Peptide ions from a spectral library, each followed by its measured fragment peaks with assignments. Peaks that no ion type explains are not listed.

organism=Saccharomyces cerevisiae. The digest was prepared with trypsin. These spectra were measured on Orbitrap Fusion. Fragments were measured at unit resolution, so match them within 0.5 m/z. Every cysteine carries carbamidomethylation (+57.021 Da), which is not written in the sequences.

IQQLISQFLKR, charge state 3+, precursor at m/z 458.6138
225.16	83	b2-NH3
242.13	270	b2
353.11	30	b3-NH3
389.87	55	y6++
446.49	93	y7++
502.96	145	y8++
567.03	999	y9++
631.13	204	y10++
Confidence in the match: 99%

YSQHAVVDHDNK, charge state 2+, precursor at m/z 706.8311
261.18	62	y2
513.23	174	y4
697.58	999	precursor-H2O++
785.48	51	b7
826.41	79	y7
897.55	81	y8
900.52	53	b8
1017.53	39	y9-NH3
1034.56	72	y9
1035.50	32	y9 iso1
1152.52	35	b10
Confidence in the match: 99%